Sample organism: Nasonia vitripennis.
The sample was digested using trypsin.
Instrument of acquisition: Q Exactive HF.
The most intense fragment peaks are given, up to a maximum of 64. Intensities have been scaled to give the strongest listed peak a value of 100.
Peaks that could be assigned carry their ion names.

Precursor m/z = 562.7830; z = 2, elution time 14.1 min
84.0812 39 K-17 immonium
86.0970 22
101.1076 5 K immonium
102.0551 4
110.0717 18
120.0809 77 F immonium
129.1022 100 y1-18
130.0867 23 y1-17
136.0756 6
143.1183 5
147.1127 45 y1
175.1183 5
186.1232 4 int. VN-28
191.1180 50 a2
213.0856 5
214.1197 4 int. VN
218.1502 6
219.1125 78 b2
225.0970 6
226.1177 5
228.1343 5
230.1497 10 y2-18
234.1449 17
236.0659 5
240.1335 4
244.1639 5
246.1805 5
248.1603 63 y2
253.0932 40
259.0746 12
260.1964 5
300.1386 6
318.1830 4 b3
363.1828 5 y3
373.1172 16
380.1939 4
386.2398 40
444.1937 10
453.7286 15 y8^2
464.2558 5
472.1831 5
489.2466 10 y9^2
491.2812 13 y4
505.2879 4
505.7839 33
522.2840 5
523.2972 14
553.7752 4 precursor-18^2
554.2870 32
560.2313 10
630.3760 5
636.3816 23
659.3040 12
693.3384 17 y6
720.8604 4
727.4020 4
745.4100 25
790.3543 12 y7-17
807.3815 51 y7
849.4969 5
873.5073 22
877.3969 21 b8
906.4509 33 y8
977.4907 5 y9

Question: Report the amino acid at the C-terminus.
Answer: That is lysine (K).

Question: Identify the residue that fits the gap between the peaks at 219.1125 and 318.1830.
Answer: Gap 99.0705: valine (V), residue mass 99.0684.

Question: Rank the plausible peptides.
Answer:
* FAVNSDKDTK [almost certain]
Apparently also in the isolation window: EM(ox)NVIHPAAK (2+, m/z 563.29): y2 218.1502, y4 386.2398, y5 523.2972, y6 636.3816, y8 849.4969